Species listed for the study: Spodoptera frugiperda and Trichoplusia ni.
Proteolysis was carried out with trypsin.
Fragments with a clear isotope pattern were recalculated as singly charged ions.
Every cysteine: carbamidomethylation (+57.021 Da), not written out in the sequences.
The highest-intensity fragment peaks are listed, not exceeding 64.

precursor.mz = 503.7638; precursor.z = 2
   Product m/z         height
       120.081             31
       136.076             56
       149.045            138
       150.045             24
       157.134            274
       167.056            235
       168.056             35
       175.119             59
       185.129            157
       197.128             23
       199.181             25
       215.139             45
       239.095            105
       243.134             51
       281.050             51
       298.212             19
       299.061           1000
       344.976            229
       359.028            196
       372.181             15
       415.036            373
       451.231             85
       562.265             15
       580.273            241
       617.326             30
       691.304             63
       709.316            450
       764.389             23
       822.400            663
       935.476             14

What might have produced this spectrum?
ALLEEFER (99%)

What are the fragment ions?
175.119 -> y1, 451.231 -> y3, 580.273 -> y4, 709.316 -> y5, 822.400 -> y6, 935.476 -> y7, 185.129 -> b2, 298.212 -> b3, 562.265 -> y4-H2O, 691.304 -> y5-H2O, 157.134 -> a2, 215.139 -> internal LE-CO, 243.134 -> internal LE, 120.081 -> Imm-F

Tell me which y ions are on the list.
y1, y3, y4, y5, y6 and y7.

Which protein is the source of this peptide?
U4/U6 small nuclear ribonucleoprotein Prp4 (LOC118278859, A0A9R0E688, Spodoptera frugiperda), residues 70 to 77; number of other genes with the same peptide: 2.